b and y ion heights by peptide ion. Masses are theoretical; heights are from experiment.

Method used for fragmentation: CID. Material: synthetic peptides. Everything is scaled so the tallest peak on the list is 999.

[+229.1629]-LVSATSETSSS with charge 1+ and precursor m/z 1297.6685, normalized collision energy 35
442.32 310 b2
529.35 320 b3
600.39 380 b4
701.44 509 b5
788.47 280 b6
917.51 999 b7
955.42 10 y10
1018.56 819 b8
1105.59 450 b9
1192.63 360 b10

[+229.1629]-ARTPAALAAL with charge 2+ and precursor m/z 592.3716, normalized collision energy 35
203.14 20 y2
363.73 10 b5^2
399.25 80 b6^2
442.27 80 y9^2
455.79 240 b7^2
457.31 20 b2
491.31 999 b8^2
526.82 979 b9^2
558.36 10 b3
626.39 20 y7
726.45 20 b5
727.43 10 y8
797.48 60 b6
883.54 20 y9
910.57 90 b7
981.60 90 b8
1052.64 20 b9

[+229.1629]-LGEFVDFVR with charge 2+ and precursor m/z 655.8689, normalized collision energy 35
274.19 10 y2
343.25 80 b1
400.28 40 b2
421.26 659 y3
529.32 180 b3
536.28 30 y4
635.35 40 y5
676.39 130 b4
775.46 100 b5
782.42 140 y6
890.48 999 b6
911.46 30 y7
968.48 210 y8
1037.55 150 b7
1136.62 110 b8

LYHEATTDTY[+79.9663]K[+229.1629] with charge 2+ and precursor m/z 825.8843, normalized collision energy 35
376.28 100 y1
414.21 180 b3
519.24 10 y6^2
543.26 210 b4
614.29 290 b5
619.31 130 y2
638.25 40 b10^2
687.81 999 y9^2
715.34 230 b6
720.35 480 y3
769.34 140 y10^2
816.39 579 b7
835.38 230 y4
931.42 200 b8
936.43 400 y5
1032.46 50 b9
1037.48 490 y6
1108.51 430 y7
1237.56 100 y8
1275.49 60 b10
1374.61 20 y9

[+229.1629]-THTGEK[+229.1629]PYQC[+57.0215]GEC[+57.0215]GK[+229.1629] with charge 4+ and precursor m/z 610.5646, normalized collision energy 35
285.17 20 b3^2
297.17 210 y3^2
313.68 20 b4^2
331.22 30 b1
361.69 20 y4^2
371.55 100 b6^3
376.28 220 y1
378.20 40 b5^2
390.20 50 y5^2
403.90 40 b7^3
433.30 579 y2
458.26 140 b8^3
468.28 80 b2
470.21 170 y6^2
500.95 390 b9^3
534.24 70 y7^2
554.29 529 b10^3
556.83 659 b6^2
562.29 70 y10^3
569.32 50 b3
573.30 380 b11^3
593.33 799 y3
605.35 110 b7^2
616.31 160 b12^3
624.31 20 y12^3
626.35 30 b4
657.99 120 y13^3
664.30 330 y9^2
669.65 999 b13^3
686.88 110 b8^2
688.66 130 b14^3
703.68 150 y14^3
722.37 110 y4
750.91 260 b9^2
755.39 70 b5
779.39 200 y5
830.93 140 b10^2
842.93 30 y10^2
859.44 110 b11^2
907.45 20 y11^2
923.96 270 b12^2
935.96 20 y12^2
939.42 70 y6
1055.02 10 y14^2
1067.48 20 y7

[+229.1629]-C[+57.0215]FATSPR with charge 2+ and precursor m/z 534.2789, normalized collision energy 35
175.12 160 y1
230.63 280 y4^2
272.17 160 y2
359.20 110 y3
390.20 470 b1
460.25 190 y4
537.27 110 b2
608.31 390 b3
678.36 579 y6
709.35 549 b4
796.39 999 b5
893.44 110 b6

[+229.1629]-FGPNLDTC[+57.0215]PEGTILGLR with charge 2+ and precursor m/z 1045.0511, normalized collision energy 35
345.22 20 y3
377.24 130 b1
434.26 110 b2
458.31 30 y4
571.39 30 y5
645.36 130 b4
672.44 20 y6
729.46 360 y7
758.44 130 b5
856.94 50 y16^2
858.50 20 y8
873.47 939 b6
955.56 310 y9
974.51 90 b7
1115.59 130 y10
1134.55 250 b8
1216.64 999 y11
1331.66 200 y12
1360.64 200 b10
1417.66 20 b11
1444.75 70 y13
1518.71 30 b12
1558.79 20 y14
1631.79 40 b13
1655.84 120 y15
1712.86 220 y16
1744.88 40 b14
1801.90 20 b15
1914.98 60 b16

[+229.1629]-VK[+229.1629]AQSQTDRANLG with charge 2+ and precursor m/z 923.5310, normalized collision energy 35
329.24 80 b1
530.30 939 y5
550.85 60 b6^2
580.79 10 y11^2
601.37 70 b7^2
645.33 140 y6
658.88 370 b8^2
686.50 360 b2
736.93 450 b9^2
746.38 110 y7
757.53 260 b3
759.42 310 y12^2
772.45 260 b10^2
829.47 639 b11^2
874.44 40 y8
885.59 759 b4
961.47 210 y9
972.62 100 b5
1089.53 120 y10
1100.68 160 b6
1160.57 320 y11
1201.73 70 b7
1316.76 999 b8
1517.82 230 y12
1657.94 20 b11